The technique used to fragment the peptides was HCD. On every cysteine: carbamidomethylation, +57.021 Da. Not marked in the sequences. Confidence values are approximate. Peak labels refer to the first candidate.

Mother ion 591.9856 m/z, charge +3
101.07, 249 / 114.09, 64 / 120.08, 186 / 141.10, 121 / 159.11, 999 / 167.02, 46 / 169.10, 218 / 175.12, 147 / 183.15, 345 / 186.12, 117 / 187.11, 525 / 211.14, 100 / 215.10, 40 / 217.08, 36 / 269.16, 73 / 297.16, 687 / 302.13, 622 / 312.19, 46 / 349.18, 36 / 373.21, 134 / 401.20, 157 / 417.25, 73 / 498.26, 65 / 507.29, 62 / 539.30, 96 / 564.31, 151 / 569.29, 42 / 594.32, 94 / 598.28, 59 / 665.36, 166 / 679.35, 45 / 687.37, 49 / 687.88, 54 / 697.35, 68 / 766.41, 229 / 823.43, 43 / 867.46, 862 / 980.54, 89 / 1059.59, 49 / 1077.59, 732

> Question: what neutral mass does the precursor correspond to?
The neutral mass is 1772.935 Da, from (m/z − 1.00728) × 3.

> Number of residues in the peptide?
16 amino acid residues.

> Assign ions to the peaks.
101.07 [immonium Q], 120.08 [immonium F], 159.11 [a2], 169.10 [b2-H2O], 175.12 [y1], 183.15 [internal-PI-CO], 187.11 [b2], 211.14 [internal-PI], 215.10 [internal-VD], 297.16 [internal-PAQ], 302.13 [b3], 312.19 [internal-PIT], 373.21 [a4], 401.20 [b4], 417.25 [y3], 498.26 [b5], 507.29 [internal-PAQPI], 539.30 [y9 2+], 564.31 [y4], 569.29 [b6], 594.32 [y10-H2O 2+], 665.36 [y5], 687.37 [y12 2+], 687.88 [y12 2+ M+1], 697.35 [b7], 766.41 [y6], 867.46 [y7], 980.54 [y8], 1059.59 [y9-H2O], 1077.59 [y9]

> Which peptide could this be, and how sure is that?
SVDVPAQPITTTFLER [high]

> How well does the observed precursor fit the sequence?
m/z calculated: 591.9842. Resulting error: +2.3 ppm.